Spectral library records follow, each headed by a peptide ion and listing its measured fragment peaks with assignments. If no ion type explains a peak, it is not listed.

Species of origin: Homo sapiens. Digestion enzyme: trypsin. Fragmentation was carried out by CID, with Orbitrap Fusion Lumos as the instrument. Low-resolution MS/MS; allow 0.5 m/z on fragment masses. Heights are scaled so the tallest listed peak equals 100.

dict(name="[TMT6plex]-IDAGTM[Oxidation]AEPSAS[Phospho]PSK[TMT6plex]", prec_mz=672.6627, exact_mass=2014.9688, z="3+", data={350.73: (3, "y5-98^2"), 376.37: (4, "y1"), 442.85: (23, "y7-98^2"), 453.33: (9, "b7^2"), 482.68: (9, "y7-18^2"), 491.79: (100, "y7^2"), 517.68: (15, "b8^2"), 556.27: (5, "y8^2"), 560.36: (19, "y3"), 561.40: (2, "y3 13C"), 566.33: (3, "b9^2"), 592.01: (3, "y9^2"), 601.08: (9, "b10-18^2"), 645.68: (9, "b11^2"), 687.35: (2, "b5"), 700.41: (2, "y5-98"), 709.31: (2, "y4-18"), 727.37: (9, "y4"), 834.48: (7, "b6"), 884.59: (12, "y7-98"), 905.34: (4, "b7"), 982.42: (16, "y7"), 983.50: (3, "y7 13C"), 1034.39: (67, "b8")})
Confidence: very strong

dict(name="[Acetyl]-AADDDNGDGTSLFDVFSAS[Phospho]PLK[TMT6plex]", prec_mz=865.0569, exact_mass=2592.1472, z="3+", data={293.76: (13, "y3^2"), 328.33: (25, "y4-98^2"), 363.88: (17, "y5-98^2"), 376.23: (49, "y1"), 377.19: (18, "y1 13C"), 456.48: (52, "y6^2"), 480.72: (8, "y7-98^2"), 489.27: (16, "y2"), 529.78: (48, "y7^2 or b5"), 531.12: (13, "b11^2"), 586.28: (89, "y3"), 587.56: (45, "b12^2"), 637.03: (34, "y9^2"), 644.15: (10, "b6"), 655.35: (12, "y4-98"), 661.28: (11, "b13^2 or y10-98^2"), 701.18: (27, "b7"), 702.24: (14, "b7 13C"), 726.44: (21, "y5-98"), 727.51: (11, "y5-98 13C"), 735.27: (15, "y4-18"), 736.24: (9, "y4-18 13C"), 753.37: (80, "y4"), 754.43: (21, "y4 13C"), 761.65: (39, "y12-98^2"), 767.13: (29, "y11^2"), 768.56: (11, "b15^2"), 798.06: (8, "b8-18"), 810.84: (91, "y12^2"), 813.41: (10, "y6-98"), 824.30: (10, "y5"), 840.66: (26, "y14-98^2"), 841.99: (16, "b16^2"), 889.28: (14, "y14^2"), 911.44: (38, "y6"), 912.43: (27, "y6 13C"), 921.10: (8, "b18^2"), 926.47: (13, "y16-98^2"), 938.11: (8, "y15-18^2"), 946.78: (31, "y15^2"), 956.15: (13, "b10-18"), 974.22: (27, "b10"), 975.75: (100, "y16^2"), 1032.71: (45, "y17^2"), 1041.13: (11, "y18-98^2"), 1058.41: (20, "y7"), 1090.05: (31, "y18^2"), 1109.50: (8, "b21^2"), 1147.94: (39, "y19^2"), 1321.45: (8, "b13"), 1535.60: (11, "b15"), 1665.57: (8, "b16-17"), 1682.74: (9, "b16")})
Confidence: very strong

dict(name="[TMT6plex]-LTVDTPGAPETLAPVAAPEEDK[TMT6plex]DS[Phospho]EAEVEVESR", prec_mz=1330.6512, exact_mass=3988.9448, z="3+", data={658.36: (100, "b4"), 659.34: (22, "b4 13C"), 718.25: (12, "y6"), 759.35: (38, "b5"), 760.34: (16, "b5 13C"), 795.00: (57, "y12-98^2"), 984.50: (70, "b8"), 985.56: (23, "b8 13C"), 1047.39: (17, "y9"), 1065.61: (26, "y17-98^2"), 1079.23: (39, "y16^2"), 1100.96: (13, "y18-98^2"), 1114.43: (13, "y17^2"), 1116.48: (42, "y10-98"), 1199.69: (83, "y19^2"), 1214.32: (23, "y10"), 1215.52: (18, "y10 13C"), 1248.13: (39, "y20^2"), 1283.46: (20, "y21^2"), 1406.72: (11, "b12-18"), 1424.73: (18, "b12"), 1455.20: (53, "y24^2"), 1477.76: (10, "b13-18"), 1495.71: (46, "b13"), 1496.80: (47, "b13 13C"), 1503.97: (29, "y25^2"), 1567.55: (55, "y27^2"), 1616.72: (28, "y28^2"), 1637.46: (18, "b28-98^2"), 1762.88: (16, "b16"), 1764.03: (17, "b16 13C"), 1833.92: (18, "b17"), 1834.88: (24, "b17 13C")})
Confidence: strong